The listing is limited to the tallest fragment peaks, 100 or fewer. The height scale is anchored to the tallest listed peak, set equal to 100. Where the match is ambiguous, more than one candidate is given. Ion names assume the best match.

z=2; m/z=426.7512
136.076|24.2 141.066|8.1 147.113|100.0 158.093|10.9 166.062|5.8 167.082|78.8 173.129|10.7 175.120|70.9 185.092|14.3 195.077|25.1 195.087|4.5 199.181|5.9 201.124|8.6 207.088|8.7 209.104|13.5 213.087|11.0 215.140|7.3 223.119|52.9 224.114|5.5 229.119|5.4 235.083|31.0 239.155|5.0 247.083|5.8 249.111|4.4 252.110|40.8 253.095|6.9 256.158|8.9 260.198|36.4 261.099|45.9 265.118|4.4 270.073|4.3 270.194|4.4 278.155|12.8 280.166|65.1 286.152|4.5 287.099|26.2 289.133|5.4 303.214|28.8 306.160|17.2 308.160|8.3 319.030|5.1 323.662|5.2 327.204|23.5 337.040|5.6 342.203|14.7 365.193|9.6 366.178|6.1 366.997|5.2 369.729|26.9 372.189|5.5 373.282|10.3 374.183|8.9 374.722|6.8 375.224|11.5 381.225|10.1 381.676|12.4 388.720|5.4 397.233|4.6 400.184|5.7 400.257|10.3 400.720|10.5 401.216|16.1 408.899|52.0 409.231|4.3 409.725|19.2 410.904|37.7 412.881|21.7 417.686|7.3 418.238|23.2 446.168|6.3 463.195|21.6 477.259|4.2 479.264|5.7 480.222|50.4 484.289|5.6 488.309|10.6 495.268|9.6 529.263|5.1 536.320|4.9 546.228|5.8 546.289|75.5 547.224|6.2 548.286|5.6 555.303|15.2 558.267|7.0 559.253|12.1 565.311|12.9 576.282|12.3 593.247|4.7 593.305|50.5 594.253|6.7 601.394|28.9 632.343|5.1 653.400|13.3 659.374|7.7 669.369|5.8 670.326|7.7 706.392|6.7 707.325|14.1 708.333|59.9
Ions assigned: 147.113: y1 | 260.198: y2 | 373.282: y3 | 488.309: y4 | 601.394: y5 | 369.729: y6(2+) | 252.110: b2 | 365.193: b3 | 480.222: b4 | 593.305: b5 | 706.392: b6 | 235.083: b2-NH3 | 463.195: b4-NH3 | 576.282: b5-NH3 | 224.114: a2 | 565.311: a5 | 418.238: prec-NH3(2+) | 342.203: int LDL | 366.178: int HLD | 479.264: int HLDL
Possible identities:
* NHLDLIK: 0.99
Formula: C38H65N11O11; Calculated monoisotopic mass: 851.4865 Da; Precursor mass error: +1.6 ppm; Protein match: Uncharacterized protein (CHLRE_01g020350v5, A8HPU2); Location: 65-71; Measured neutral mass: 851.488 Da

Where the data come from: Material from Chlamydomonas reinhardtii was analysed. Mildly lysed cells crosslinked with DMTMM, thylakoids purified and separated by BN-PAGE; LHL4 bands excised, re-crosslinked, in-gel digested; 180 min LC gradient, Orbitrap Exploris 480, stepped HCD, charge 3-8. The peptides result from digestion with trypsin. Run on Orbitrap Exploris 480.